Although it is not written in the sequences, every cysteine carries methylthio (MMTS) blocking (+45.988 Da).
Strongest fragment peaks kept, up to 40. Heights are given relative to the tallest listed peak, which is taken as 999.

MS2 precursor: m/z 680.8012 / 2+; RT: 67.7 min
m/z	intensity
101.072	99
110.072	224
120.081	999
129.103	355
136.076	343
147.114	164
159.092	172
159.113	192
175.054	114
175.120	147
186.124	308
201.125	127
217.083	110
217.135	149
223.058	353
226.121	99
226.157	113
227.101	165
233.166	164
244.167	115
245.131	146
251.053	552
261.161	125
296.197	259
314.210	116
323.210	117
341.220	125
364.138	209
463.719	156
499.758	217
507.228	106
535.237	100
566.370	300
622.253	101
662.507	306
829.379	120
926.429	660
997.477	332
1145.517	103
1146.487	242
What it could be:
* TCIAPFFDDASK (prob. 99%)
Elemental formula: C60H89N13O19S2
Share of listed intensity explained: 51%
Bond coverage: 6 of 11
Interpreted peaks: 147.114 [y1]; 535.237 [y5]; 829.379 [y7]; 926.429 [y8]; 463.719 [y8^2+]; 997.477 [y9]; 251.053 [b2]; 364.138 [b3]; 129.103 [y1-H2O]; 223.058 [a2]; 217.135 [int PF-CO]; 245.131 [int PF]; 507.228 [int PFFD]; 622.253 [int PFFDD]; 120.081 [immonium F]

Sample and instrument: Source species: Saccharomyces cerevisiae. Experimental condition: material: mitochondria; method: Orbitrap Exploris 480, DDA positive mode. For digestion, trypsin was used.